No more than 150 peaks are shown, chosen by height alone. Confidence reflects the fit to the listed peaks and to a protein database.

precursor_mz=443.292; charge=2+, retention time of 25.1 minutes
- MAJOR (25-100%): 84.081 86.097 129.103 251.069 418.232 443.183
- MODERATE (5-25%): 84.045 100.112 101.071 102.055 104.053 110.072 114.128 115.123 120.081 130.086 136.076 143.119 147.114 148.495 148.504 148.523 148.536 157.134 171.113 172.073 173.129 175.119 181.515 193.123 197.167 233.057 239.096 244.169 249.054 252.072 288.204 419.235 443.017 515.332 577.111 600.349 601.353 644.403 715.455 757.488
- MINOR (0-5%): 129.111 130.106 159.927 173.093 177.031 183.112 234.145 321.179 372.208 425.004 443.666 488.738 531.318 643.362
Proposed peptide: KLLLPSSK
Estimated probability: 99%
Formula: C41H76N10O11
Monoisotopic mass: 884.5695 Da
Share of listed intensity explained: 33%
Neutral mass: 884.569 Da
Order taken from the database: none
Peak annotations: 84.081 immonium K-NH3, 86.097 immonium L/I, 129.103 y1-H2O, 130.086 y1-NH3, 130.106 y1-H2O isotope, 147.114 y1, 234.145 y2, 321.179 y3, 418.232 y4, 419.235 y4 isotope, 531.318 y5, 644.403 y6, 757.488 y7

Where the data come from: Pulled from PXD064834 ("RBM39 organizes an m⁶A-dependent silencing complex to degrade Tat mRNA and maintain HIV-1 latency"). The sample was sourced from Homo sapiens. Sample details: strain: J-Lat 10.6 (latently HIV-1-infected Jurkat); material: cell lysate; extract: RNA pull-down eluate. Digestion enzyme: trypsin. Spectra were recorded on Orbitrap Fusion Lumos using HCD fragmentation.